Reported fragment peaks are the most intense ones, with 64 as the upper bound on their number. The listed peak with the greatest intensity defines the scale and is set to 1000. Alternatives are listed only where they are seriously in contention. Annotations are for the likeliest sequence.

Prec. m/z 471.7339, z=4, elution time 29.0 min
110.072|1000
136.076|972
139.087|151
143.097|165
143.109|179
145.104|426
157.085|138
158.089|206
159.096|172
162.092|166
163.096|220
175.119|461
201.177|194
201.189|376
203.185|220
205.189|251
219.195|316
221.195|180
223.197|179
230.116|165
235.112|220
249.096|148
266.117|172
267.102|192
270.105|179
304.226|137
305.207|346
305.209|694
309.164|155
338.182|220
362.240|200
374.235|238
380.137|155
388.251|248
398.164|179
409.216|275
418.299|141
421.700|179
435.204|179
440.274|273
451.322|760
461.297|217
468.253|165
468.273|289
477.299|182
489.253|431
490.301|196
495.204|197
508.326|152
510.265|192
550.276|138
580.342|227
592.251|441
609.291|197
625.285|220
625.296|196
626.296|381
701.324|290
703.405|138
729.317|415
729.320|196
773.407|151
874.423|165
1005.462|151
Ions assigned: 175.12 y1 +R, 489.25 y3 +QW, 874.42 y6 +TFH, 468.27 b1 +[iTRAQ8plex]-Y, 609.29 y4-NH3, 440.27 a1, 110.07 H immonium, 136.08 Y immonium
Suggested sequence: [iTRAQ8plex]-YNQATQTFHQWR 75%

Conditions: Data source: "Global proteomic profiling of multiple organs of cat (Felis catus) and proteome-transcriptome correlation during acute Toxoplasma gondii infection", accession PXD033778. The sample under study is from Felis catus. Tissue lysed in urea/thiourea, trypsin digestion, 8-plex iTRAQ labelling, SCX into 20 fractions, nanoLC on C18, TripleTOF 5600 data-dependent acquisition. The protease used was trypsin. Mass spectrometer used: TripleTOF 5600.